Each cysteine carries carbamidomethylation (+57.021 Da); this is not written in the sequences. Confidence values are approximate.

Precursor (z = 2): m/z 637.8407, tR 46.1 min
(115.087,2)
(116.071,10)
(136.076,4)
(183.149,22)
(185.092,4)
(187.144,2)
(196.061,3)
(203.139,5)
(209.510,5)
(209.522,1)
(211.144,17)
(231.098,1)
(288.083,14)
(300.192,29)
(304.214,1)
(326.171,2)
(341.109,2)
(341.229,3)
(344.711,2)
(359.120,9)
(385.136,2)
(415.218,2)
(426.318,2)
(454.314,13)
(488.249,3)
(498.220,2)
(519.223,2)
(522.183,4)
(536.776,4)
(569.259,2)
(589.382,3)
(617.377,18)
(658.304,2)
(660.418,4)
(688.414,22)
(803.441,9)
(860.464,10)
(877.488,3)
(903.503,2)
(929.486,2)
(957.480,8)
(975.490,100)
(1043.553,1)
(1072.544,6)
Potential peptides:
1. RALLYAN(deam)GDPLA (0.99)
Mods: deamidation on N7 | Formula: C57H91N15O18 | Monoisotopic mass: 1273.6667 Da | Precursor mass error: +0.2 ppm | Backbone bonds with an ion: 8 of 11 | Protein match: Adenylosuccinate synthetase (purA, P73290) | Organism: Synechocystis sp. | Order not fixed by the main ion series: R1-L3, L11-A12
Ion assignments: 136.076: immonium Y, 183.149: internal PL-CO, 203.139: y2+, 211.144: internal PL, 288.083: internal N(deam)GD, 300.192: y3+, 326.171: internal DPL, 341.229: b3+, 344.711: b6++, 359.120: internal AN(deam)GD, 385.136: internal N(deam)GDP, 415.218: y4+, 426.318: a4+, 454.314: b4+, 488.249: b9++, 536.776: b10++, 569.259: y6-H2O+, 589.382: a5+, 617.377: b5+, 658.304: y7+, 660.418: a6+, 688.414: b6+, 803.441: b7+, 860.464: b8+, 957.480: b9-H2O+, 975.490: b9+, 1072.544: b10+

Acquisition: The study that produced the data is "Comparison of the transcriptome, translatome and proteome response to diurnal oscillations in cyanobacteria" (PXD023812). Source species: Synechocystis sp. PCC 6803 substr. GT-I. Sample details: strain: PCC 6803 substrain GT-I; material: cells; medium: BG-11; setting: turbidostat photobioreactor, artificial day-night light regime, 7% CO2. Digest: trypsin. Setup: Q Exactive HF, HCD.